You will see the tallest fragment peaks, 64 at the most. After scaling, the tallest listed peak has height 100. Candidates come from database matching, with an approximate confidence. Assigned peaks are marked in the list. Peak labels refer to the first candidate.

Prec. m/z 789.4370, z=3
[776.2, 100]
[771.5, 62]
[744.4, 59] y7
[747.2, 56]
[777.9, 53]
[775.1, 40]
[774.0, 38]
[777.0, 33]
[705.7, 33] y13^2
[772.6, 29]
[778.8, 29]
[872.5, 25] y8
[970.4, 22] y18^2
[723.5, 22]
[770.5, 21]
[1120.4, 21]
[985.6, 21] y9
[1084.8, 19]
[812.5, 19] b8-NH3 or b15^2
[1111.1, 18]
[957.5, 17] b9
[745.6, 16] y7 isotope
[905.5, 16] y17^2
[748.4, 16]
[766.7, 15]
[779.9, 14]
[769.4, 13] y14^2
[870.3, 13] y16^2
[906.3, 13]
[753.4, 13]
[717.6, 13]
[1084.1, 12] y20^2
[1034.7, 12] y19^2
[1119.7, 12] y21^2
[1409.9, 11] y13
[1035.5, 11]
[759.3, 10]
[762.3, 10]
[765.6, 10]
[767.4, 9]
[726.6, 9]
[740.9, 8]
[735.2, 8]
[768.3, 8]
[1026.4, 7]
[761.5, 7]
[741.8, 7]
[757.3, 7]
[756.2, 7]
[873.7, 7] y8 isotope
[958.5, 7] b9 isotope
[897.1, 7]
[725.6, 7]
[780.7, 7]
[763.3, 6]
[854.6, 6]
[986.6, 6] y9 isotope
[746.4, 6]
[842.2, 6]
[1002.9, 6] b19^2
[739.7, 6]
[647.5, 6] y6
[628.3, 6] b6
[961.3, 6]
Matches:
1. KAVEEANSKPVEVIKPNGLSEK: firm
PTMs: none
Calculated mass: 2365.2853 Da
Mass error: +1.6 ppm
Share of listed intensity explained: 30%
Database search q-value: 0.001
Taxon: Saccharomyces cerevisiae
Measured neutral mass: 2365.289 Da

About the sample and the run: Sample source (organism): Saccharomyces cerevisiae. The study looks for older proteins that are asymmetrically kept by budding yeast mother cells during division. Cells were synchronized in G1 with alpha-factor mating pheromone, then grown through one cycle while newly made proteins were labelled with a stable isotope amino acid. Mother and daughter cells were then separated and analysed in three datasets, each split into fractions. Sample details: material: mother cells; treatment: alpha-factor synchronization; time: one cell cycle after G1 release; fraction: fraction 12. Cleaved with trypsin. Tandem mass spectra were obtained on LTQ Orbitrap. Fragments were measured at unit resolution, so match them within 0.5 m/z.